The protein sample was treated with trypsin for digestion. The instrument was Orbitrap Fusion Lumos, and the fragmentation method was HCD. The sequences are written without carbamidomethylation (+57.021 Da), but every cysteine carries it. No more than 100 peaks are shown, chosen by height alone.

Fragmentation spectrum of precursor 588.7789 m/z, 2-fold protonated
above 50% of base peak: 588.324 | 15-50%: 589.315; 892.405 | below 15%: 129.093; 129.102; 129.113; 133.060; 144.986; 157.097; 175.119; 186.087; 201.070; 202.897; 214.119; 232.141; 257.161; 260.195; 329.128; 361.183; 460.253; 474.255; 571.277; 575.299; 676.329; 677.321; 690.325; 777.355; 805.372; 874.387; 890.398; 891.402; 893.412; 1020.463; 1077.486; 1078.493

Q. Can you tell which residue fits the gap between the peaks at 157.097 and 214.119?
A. The difference is 57.022, which corresponds to glycine (G), residue mass 57.021.

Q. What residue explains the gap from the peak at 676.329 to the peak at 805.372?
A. The spacing comes out at 129.043. That corresponds to glutamate (E), residue mass 129.043.

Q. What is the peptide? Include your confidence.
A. VGGASESEVGER [99%]

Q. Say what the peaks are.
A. 129.102 a2+; 129.113 imm R; 157.097 b2+; 175.119 y1+; 186.087 int. GGA; 214.119 b3+; 361.183 y3+; 460.253 y4+; 676.329 y6+; 805.372 y7+; 874.387 y8-H2O+; 892.405 y8+; 893.412 y8+ isotope; 1020.463 y10+; 1077.486 y11+; 1078.493 y11+ isotope

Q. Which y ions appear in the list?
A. y1, y3, y4, y6, y7, y8, y10 and y11.

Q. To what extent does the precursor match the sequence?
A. The calculated m/z equals 588.7782; accordingly, the error equals +1.2 ppm.

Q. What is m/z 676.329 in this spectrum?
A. Identity of m/z 676.329: y6+ - the last 6 residues (SEVGER), charge 1+.

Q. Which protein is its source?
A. Chaperonin CPN60-like 2, mitochondrial (At3g13860, Q93ZM7), residues 411 to 422; number of other genes with the same peptide: 3.